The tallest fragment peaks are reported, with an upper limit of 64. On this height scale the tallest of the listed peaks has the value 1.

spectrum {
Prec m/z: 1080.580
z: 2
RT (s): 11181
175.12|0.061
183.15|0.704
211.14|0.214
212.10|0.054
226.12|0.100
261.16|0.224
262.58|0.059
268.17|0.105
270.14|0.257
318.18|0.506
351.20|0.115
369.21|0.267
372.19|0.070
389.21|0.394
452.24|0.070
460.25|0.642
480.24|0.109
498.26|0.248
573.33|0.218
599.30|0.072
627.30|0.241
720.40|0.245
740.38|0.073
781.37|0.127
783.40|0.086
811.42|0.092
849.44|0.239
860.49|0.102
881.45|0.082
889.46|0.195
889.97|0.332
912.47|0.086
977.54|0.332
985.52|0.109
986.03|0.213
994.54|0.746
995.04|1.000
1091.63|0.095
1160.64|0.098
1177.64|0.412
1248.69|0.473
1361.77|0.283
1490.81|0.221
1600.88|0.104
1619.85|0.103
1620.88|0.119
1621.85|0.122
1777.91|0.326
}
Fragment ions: {"y2 +NK": 261.16, "y3 +G": 318.18, "y4 +A": 389.21, "y5 +A": 460.25, "y6 +I": 573.33, "y7 +F": 720.40, "y8 +E": 849.44, "y9 +K": 977.54, "y11 +SL": 1177.64, "y12 +A": 1248.69, "y13 +L": 1361.77, "y14 +E": 1490.81, "y15 +E": 1619.85, "y17 +GT": 1777.91, "y17^2": 889.46, "y19^2 +PI": 994.54, "b3 +TAP": 270.14, "b9": 912.47, "y4-NH3": 372.19, "y11-NH3": 1160.64, "y19-H2O^2": 985.52, "y19-NH3^2": 986.03, "b8-H2O": 781.37, "internal-PI-CO": 183.15, "internal-PI": 211.14, "internal-PIG": 268.17, "internal-PIGT": 369.21, "internal-PIGTE": 498.26, "internal-PIGTEE": 627.30, "y17^2 M+1": 889.97, "y19^2 M+1": 995.04}
Sequences that fit: {"TAPIGTEELASLKEFIAAGNK": "firm, 99%"}
Chemical formula: C96H158N24O32; Matched intensity: 86%; Bond coverage: 16 of 20; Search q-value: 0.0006; Residues whose order the peaks leave open: T1-A2, G5-T6, S11-L12, N20-K21

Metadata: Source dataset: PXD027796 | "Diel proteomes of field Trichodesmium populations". Recorded for this sample: organism: Trichodesmium; material: colonies of mixed morphology; setting: open ocean surface, subtropical Atlantic; extract: SDS protein extract, tryptic digest. Enzyme: trypsin. Acquisition instrument: Q Exactive HF.